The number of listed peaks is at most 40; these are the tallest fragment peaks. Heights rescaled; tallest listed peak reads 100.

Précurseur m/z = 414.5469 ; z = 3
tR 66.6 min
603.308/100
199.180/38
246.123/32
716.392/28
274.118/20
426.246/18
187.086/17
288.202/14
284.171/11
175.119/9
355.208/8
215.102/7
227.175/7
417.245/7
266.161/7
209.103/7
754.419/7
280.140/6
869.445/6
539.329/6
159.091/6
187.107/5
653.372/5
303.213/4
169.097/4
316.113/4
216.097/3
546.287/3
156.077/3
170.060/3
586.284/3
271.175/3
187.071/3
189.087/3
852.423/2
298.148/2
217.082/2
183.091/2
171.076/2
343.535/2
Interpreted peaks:
y2: 284.171
y3: 355.208
y4: 426.246
y5: 539.329
y6: 653.372
y7: 754.419
y8: 869.445
b2: 274.118
y2-H2O: 266.161
y8-NH3: 852.423
a2: 246.123
int(AAH): 280.140
Imm-W: 159.091
Possible peptides:
#1 SWVDTNIAAHK	near certain, 99%
Modifications: none
Molecular formula: C55H84N16O17
Intensity explained: 32%
Backbone bonds with an ion: 8 of 10
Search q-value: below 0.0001
Taxon: Ruegeria pomeroyi
Precursor neutral mass: 1240.619 Da
Order not fixed by the main ion series: S1-W2, H10-K11

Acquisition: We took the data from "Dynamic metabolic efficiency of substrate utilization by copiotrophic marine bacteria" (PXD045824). The study covers Alteromonas macleodii and Ruegeria pomeroyi DSS-3. Recorded for this sample: strain: DSS-3; material: cells; medium: acetate. Proteolytic enzyme: trypsin. These spectra were measured on Orbitrap Fusion.